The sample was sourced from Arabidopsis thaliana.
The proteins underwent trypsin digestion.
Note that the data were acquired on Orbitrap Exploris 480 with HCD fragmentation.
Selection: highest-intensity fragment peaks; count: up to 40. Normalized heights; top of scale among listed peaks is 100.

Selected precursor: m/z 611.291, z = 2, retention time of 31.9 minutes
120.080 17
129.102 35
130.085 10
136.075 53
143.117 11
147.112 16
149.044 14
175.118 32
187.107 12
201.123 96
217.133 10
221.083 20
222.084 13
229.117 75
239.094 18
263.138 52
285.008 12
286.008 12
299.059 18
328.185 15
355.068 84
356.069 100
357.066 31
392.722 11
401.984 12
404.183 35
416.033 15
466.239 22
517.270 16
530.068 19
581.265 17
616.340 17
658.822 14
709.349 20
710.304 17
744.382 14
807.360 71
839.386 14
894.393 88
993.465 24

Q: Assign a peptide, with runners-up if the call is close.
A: {"DLVSPEDYQR": 0.99}

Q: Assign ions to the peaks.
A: 201.123: a2; 894.393: y7; 229.117: b2; 807.360: y6; 136.075: Y immonium; 404.183: y6++; 175.118: y1; 993.465: y8; 466.239: y3; 710.304: y5; 581.265: y4; 328.185: b3; 187.107: int. VS

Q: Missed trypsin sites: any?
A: There are none.

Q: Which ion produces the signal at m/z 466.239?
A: Identity of m/z 466.239: y3 - the last 3 residues (YQR), charge 1+.

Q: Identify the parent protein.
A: Methylesterase 3 (MES3, O80477), residues 213 to 222 (other genes whose proteins hold it: 2).